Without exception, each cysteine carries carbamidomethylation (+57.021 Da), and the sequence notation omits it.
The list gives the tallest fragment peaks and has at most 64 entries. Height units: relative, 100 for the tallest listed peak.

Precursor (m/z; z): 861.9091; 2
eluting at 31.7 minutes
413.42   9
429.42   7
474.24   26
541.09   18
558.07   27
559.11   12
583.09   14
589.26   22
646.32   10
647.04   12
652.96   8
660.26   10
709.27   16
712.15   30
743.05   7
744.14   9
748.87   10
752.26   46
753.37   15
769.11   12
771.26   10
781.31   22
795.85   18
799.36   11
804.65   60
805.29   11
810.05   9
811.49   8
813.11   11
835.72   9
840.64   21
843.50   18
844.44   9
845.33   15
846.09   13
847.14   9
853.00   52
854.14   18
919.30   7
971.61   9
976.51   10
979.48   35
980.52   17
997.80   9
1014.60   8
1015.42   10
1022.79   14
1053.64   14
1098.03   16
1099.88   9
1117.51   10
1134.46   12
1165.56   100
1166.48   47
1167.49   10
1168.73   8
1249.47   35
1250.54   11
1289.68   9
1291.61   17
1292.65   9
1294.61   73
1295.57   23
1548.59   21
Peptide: DANKEWNLYDLADR (prob. 99%)
Modifications: none
Elemental formula: C75H111N21O26
Monoisotopic mass: 1721.8009 Da
Precursor mass error: +1.6 ppm
Explained intensity: 55%
Labelled peaks: {"474.24": "y4", "589.26": "y5", "712.15": "y11 2+", "752.26": "y6", "753.37": "y6 13C", "769.11": "y12 2+", "804.65": "y13 2+", "853.00": "precursor-H2O 2+", "979.48": "y8", "980.52": "y8 13C", "1117.51": "b9-NH3", "1134.46": "b9", "1165.56": "y9", "1166.48": "y9 13C", "1249.47": "b10", "1250.54": "b10 13C", "1294.61": "y10", "1295.57": "y10 13C", "1548.59": "b13"}

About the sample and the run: The sample material stems from Eubacterium limosum. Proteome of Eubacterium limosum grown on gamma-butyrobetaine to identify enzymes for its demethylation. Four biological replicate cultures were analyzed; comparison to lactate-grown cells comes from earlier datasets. Sample conditions: strain: ATCC 8486; genome: CP019962.1; material: cells; treatment: gamma-butyrobetaine as growth substrate; dose: 50 mM; medium: defined anaerobic low salt medium. Peptides were produced with trypsin as the protease. The instrument was Orbitrap Fusion. Fragments were measured at unit resolution, so match them within 0.5 m/z.